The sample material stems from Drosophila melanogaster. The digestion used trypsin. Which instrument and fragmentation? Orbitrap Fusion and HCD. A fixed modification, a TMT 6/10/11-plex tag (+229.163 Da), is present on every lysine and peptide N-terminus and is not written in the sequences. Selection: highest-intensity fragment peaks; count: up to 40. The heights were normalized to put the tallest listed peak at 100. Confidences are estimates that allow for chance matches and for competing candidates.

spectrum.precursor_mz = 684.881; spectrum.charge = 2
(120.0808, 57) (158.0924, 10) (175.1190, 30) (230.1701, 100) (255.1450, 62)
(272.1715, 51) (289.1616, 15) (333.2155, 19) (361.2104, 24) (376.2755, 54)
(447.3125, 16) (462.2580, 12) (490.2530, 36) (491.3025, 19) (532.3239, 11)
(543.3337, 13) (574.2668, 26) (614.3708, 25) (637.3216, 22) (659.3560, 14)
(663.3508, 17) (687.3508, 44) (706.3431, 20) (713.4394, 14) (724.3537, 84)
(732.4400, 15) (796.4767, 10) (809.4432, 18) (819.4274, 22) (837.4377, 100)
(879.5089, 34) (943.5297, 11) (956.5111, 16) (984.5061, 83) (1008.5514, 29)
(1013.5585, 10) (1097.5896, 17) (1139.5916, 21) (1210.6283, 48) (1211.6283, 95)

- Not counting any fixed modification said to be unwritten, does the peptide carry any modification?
  No, none to report.

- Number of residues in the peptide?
  Residues: 9.

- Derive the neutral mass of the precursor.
  From (m/z − 1.00728) × 2 we get 1367.747 Da.

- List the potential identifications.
  MEFSIFIPR
Conf.: 99%

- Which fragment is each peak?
  120.0808 [Imm-F] | 158.0924 [y1-NH3] | 175.1190 [y1] | 230.1701 [tag ion] | 255.1450 [y2-NH3] | 272.1715 [y2] | 333.2155 [a1] | 361.2104 [b1] | 462.2580 [a2] | 490.2530 [b2] | 532.3239 [y4] | 637.3216 [b3] | 706.3431 [b4-H2O] | 724.3537 [b4] | 732.4400 [y6] | 809.4432 [a5] | 819.4274 [b5-H2O] | 837.4377 [b5] | 879.5089 [y7] | 956.5111 [a6] | 984.5061 [b6] | 1008.5514 [y8] | 1097.5896 [b7]
Likely co-fragmented peptide: IEAAVTEMIDDM(ox)DK [z=3] - 376.2755 [y1] | 491.3025 [y2] | 543.3337 [b3] | 614.3708 [b4] | 713.4394 [b5] | 943.5297 [b7]